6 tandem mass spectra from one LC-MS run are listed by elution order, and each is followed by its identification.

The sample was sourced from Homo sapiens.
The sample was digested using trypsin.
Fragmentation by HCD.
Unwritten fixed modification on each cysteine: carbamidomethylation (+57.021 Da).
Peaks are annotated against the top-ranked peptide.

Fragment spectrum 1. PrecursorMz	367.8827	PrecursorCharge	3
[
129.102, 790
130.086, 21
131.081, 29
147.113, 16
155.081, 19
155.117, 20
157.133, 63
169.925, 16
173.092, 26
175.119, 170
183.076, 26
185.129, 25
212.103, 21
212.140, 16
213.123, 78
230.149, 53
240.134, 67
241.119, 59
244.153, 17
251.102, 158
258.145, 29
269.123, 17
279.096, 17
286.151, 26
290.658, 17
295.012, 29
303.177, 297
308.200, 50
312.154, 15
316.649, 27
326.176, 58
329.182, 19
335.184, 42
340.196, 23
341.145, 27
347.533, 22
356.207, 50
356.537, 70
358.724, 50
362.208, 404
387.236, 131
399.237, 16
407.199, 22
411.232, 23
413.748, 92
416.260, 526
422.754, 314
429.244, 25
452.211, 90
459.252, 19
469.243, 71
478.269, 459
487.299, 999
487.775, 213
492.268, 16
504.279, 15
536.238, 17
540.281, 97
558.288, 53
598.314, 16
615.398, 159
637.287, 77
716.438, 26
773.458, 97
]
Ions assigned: 175.119: y1 +R; 303.177: y2 +Q; 416.260: y3 +L; 487.299: y4 +A; 244.153: y4²⁺; 615.398: y5 +K; 308.200: y5²⁺; 716.438: y6 +T; 358.724: y6²⁺; 773.458: y7 +G; 387.236: y7²⁺; 422.754: y8²⁺ +A; 258.145: b2 +KE; 329.182: b3 +A; 286.151: y2-NH3; 399.237: y3-NH3; 413.748: y8-H2O²⁺; 478.269: y9-H2O²⁺; 240.134: b2-H2O; 241.119: b2-NH3; 312.154: b3-NH3; 469.243: b5-H2O; 598.314: b6-NH3; 335.184: b7-NH3²⁺; 230.149: a2; 362.208: precursor-NH3³⁺; 157.133: internal AL-CO; 185.129: internal AL
Sequences that fit:
  KEAGTKALQR (confident, 99%)
Modified residues: none
Precursor mass error: -3.6 ppm
Source protein: Syncoilin (SYNC, Q9H7C4)
Measured neutral mass: 1100.626 Da

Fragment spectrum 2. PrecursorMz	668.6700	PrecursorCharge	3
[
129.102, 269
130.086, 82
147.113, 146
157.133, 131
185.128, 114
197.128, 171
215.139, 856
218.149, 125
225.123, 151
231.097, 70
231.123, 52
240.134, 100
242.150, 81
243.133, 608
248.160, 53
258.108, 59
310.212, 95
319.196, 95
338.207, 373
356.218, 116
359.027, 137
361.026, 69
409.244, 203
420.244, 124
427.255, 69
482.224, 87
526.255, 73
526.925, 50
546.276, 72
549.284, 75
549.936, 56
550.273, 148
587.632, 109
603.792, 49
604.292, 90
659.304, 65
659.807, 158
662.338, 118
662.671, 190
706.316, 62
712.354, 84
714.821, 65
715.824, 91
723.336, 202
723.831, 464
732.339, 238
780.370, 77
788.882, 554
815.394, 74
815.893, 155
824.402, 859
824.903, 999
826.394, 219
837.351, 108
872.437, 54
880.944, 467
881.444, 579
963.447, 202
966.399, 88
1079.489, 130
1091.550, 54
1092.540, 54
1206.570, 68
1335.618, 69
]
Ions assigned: 147.113: y1 +K; 218.149: y2 +A; 319.196: y3 +T; 420.244: y4 +T; 549.284: y5 +E; 712.354: y6 +Y; 826.394: y7 +N; 963.447: y8 +H; 482.224: y8²⁺; 1091.550: y9 +K; 546.276: y9²⁺; 1206.570: y10 +D; 603.792: y10²⁺; 1335.618: y11 +E; 732.339: y12²⁺ +Q; 788.882: y13²⁺ +L; 824.402: y14²⁺ +A; 549.936: y14³⁺; 880.944: y15²⁺ +I; 587.632: y15³⁺; 243.133: b2 +EL; 356.218: b3 +I; 427.255: b4 +A; 129.102: y1-H2O; 130.086: y1-NH3; 659.304: y11-H2O²⁺; 659.807: y11-NH3²⁺; 723.336: y12-H2O²⁺; 723.831: y12-NH3²⁺; 780.370: y13-NH3²⁺; 815.394: y14-H2O²⁺; 815.893: y14-NH3²⁺; 872.437: y15-NH3²⁺; 225.123: b2-H2O; 338.207: b3-H2O; 409.244: b4-H2O; 215.139: a2; 662.338: precursor-H2O³⁺; 662.671: precursor-NH3³⁺; 157.133: internal IA-CO; 185.128: internal IA; 231.097: internal ET; 242.150: internal LQ; 258.108: internal QE; 550.273: y14³⁺ iso1; 604.292: y10²⁺ iso1; 824.903: y14²⁺ iso1; 881.444: y15²⁺ iso1
Sequences that fit:
  ELIALQEDKHNYETTAK at M+1 (fairly confident, 90%)
Modified residues: none
Source protein: Sarcolemmal membrane-associated protein (SLMAP, Q14BN4)
Measured neutral mass: 2002.988 Da (M+1 peak)

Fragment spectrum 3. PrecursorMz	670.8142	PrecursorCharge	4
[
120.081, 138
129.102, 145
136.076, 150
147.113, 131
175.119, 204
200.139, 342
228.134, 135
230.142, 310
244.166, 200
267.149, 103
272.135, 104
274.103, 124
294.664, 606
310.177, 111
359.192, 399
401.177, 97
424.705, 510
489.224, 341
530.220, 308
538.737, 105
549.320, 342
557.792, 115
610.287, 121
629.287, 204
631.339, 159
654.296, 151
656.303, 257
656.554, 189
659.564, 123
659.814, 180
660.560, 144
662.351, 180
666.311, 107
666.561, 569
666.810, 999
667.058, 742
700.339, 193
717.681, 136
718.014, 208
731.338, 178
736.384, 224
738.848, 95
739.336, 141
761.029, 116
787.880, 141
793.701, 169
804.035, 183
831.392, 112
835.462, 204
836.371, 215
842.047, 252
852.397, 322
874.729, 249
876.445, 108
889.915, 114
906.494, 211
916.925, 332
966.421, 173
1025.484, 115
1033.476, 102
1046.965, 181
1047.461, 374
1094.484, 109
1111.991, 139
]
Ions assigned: 175.119: y1 +R; 230.142: y3²⁺ +RQ; 294.664: y4²⁺ +E; 424.705: y6²⁺ +ME; 489.224: y7²⁺ +E; 610.287: y9²⁺ +LE; 738.848: y11²⁺ +EQ; 717.681: y16³⁺; 842.047: y19³⁺ +DEE; 272.135: b2 +RD; 401.177: b3 +E; 530.220: b4 +E; 629.287: b5 +V; 731.338: b11²⁺; 787.880: b12²⁺ +L; 852.397: b13²⁺ +E; 916.925: b14²⁺ +E; 1046.965: b16²⁺ +ME; 700.339: y5-NH3; 889.915: y13-NH3²⁺; 739.336: b6-H2O; 666.311: precursor-H2O⁴⁺; 666.561: precursor-NH3⁴⁺; 200.139: internal VQ-CO; 228.134: internal VQ; 136.076: imm(Y); 666.810: precursor-NH3⁴⁺ iso1; 667.058: precursor-NH3⁴⁺ iso2; 718.014: y16³⁺ iso1; 1047.461: b16²⁺ iso1
Sequences that fit:
  RDEEVQQYREQLEEMEERQR (confident, 99%)
Modified residues: none
Precursor mass error: -1.1 ppm
Source protein: Syncoilin (SYNC, Q9H7C4)
Measured neutral mass: 2679.228 Da

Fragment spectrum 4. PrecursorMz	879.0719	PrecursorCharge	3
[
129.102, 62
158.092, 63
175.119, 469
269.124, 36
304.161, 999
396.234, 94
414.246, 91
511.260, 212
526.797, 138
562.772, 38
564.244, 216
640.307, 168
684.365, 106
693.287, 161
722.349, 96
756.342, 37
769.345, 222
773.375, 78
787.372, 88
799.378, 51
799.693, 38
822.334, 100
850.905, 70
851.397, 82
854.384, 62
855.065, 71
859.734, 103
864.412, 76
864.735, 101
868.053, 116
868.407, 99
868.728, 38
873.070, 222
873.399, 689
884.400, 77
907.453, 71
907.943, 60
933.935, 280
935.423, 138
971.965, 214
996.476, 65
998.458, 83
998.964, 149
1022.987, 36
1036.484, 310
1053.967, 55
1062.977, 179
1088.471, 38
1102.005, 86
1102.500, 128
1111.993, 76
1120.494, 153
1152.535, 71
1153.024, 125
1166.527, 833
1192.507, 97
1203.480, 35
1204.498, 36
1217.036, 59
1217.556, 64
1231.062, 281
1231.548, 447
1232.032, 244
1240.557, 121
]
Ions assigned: 175.119: y1 +R; 304.161: y2 +E; 564.244: y4 +ME; 693.287: y5 +E; 822.334: y6 +E; 935.423: y7 +L; 1192.507: y9 +EQ; 756.342: y11²⁺ +YR; 884.400: y13²⁺ +QQ; 933.935: y14²⁺ +V; 998.458: y15²⁺ +E; 1062.977: y16²⁺ +E; 1120.494: y17²⁺ +D; 396.234: b3 +(-17.03)-QKR; 511.260: b4 +D; 640.307: b5 +E; 769.345: b6 +E; 868.407: b7 +V; 996.476: b8 +Q; 562.772: b9²⁺ +Q; 722.349: b11²⁺ +YR; 850.905: b13²⁺ +EQ; 907.453: b14²⁺ +L; 971.965: b15²⁺ +E; 1036.484: b16²⁺ +E; 1102.005: b17²⁺ +M; 1166.527: b18²⁺ +E; 1231.062: b19²⁺ +E; 158.092: y1-NH3; 1053.967: y16-H2O²⁺; 1111.993: y17-NH3²⁺; 851.397: b7-NH3; 873.070: precursor-H2O³⁺; 873.399: precursor-NH3³⁺; 998.964: y15²⁺ iso1; 1102.500: b17²⁺ iso1
Sequences that fit:
  (-17.03)-QKRDEEVQQYREQLEEMEER (confident, 99%)
Modified residues: cyclisation to pyroglutamate on the N-terminus
Precursor mass error: -1.6 ppm
Source protein: Syncoilin (SYNC, Q9H7C4)
Measured neutral mass: 2634.194 Da

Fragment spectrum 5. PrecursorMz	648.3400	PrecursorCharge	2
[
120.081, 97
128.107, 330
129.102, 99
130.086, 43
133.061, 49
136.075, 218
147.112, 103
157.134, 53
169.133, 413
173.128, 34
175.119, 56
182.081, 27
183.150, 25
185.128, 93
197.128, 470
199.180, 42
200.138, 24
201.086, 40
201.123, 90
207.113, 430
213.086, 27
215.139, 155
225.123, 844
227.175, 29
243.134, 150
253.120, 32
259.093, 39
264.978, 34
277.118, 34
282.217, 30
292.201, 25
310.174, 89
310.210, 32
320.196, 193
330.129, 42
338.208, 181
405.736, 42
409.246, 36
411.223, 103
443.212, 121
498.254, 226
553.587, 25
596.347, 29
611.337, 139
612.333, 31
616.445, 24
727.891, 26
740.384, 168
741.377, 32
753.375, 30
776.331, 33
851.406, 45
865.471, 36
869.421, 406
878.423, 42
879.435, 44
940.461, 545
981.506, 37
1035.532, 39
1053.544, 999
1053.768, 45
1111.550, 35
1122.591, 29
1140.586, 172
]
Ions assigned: 147.112: y1 +K; 310.174: y2 +Y; 411.223: y3 +T; 498.254: y4 +S; 611.337: y5 +L; 740.384: y6 +E; 869.421: y7 +E; 940.461: y8 +A; 1053.544: y9 +L; 1140.586: y10 +S; 243.134: b2 +(+42.01)-LS; 129.102: y1-H2O; 130.086: y1-NH3; 851.406: y7-H2O; 1035.532: y9-H2O; 225.123: b2-H2O; 338.208: b3-H2O; 409.246: b4-H2O; 128.107: a1; 215.139: a2; 157.134: internal LA-CO; 173.128: internal SL-CO; 185.128: internal LA; 201.086: internal AE; 201.123: internal SL; 259.093: internal EE; 330.129: internal AEE; 443.212: internal LAEE; 136.075: imm(Y)
Sequences that fit:
  (+42.01)-LSLAEELSTYK (confident, 99%)
Modified residues: acetylation on the N-terminus
Precursor mass error: -0.2 ppm
Source protein: Syncoilin (SYNC, Q9H7C4)
Measured neutral mass: 1294.665 Da

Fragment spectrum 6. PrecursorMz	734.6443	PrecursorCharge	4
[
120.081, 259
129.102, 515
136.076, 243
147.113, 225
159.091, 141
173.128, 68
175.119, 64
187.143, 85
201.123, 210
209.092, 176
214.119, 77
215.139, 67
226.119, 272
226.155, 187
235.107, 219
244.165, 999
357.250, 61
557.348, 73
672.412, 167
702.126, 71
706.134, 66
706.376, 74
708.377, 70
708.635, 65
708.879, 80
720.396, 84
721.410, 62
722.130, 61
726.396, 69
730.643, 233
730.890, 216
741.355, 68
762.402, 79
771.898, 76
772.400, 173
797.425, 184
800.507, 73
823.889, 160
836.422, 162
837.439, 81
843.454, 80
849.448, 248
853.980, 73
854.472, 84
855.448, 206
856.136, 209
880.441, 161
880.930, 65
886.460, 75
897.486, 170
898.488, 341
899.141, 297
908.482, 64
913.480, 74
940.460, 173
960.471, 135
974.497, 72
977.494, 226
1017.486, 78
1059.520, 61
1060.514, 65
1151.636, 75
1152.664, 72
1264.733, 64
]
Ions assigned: 147.113: y1 +K; 244.165: y2 +P; 357.250: y3 +L; 672.412: y6 +AML; 800.507: y7 +K; 1151.636: y10 +STY; 1264.733: y11 +L; 797.425: y14²⁺ +AEE; 853.980: y15²⁺ +L; 897.486: y16²⁺ +S; 1152.664: y20²⁺; 898.488: y23³⁺ +EME; 706.134: y24⁴⁺ +K; 771.898: b13²⁺; 836.422: b14²⁺ +E; 129.102: y1-H2O; 226.155: y2-H2O; 226.119: b2-NH3; 1059.520: b18-H2O²⁺; 136.076: imm(Y)
Sequences that fit:
  NKEMEQLRLSLAEELSTYKAMLLPK (confident, 99%)
Modified residues: none
Precursor mass error: -2.6 ppm
Source protein: Syncoilin (SYNC, Q9H7C4)
Measured neutral mass: 2934.548 Da